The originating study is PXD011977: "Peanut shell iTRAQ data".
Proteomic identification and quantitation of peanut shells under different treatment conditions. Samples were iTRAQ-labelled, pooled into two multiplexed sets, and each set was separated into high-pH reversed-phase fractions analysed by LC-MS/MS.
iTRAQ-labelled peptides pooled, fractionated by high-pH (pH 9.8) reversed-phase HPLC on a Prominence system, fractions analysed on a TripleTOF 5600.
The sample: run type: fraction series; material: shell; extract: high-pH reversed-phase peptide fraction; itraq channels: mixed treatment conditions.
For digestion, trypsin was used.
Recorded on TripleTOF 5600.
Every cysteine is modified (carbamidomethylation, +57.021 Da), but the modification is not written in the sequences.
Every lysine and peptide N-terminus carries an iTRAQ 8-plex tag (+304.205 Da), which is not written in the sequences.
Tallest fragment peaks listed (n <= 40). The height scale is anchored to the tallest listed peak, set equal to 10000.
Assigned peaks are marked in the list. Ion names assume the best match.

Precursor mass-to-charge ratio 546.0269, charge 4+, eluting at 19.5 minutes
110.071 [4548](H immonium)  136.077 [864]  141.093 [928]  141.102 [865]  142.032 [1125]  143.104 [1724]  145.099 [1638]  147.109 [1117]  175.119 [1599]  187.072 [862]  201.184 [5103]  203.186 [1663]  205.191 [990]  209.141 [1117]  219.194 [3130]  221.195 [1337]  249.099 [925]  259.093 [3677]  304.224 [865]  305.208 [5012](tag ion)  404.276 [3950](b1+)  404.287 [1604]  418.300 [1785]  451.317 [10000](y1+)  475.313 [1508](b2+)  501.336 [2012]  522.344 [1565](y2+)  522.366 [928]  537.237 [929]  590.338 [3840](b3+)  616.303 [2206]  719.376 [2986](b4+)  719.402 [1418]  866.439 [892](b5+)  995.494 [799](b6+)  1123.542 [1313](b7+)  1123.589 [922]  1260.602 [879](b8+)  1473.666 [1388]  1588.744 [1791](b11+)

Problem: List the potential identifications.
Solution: VADEFEQHVDNAAK (99%)

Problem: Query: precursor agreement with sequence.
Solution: m/z calculated: 546.0404. Resulting error: -24.6 ppm.

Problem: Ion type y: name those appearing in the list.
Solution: y1 and y2.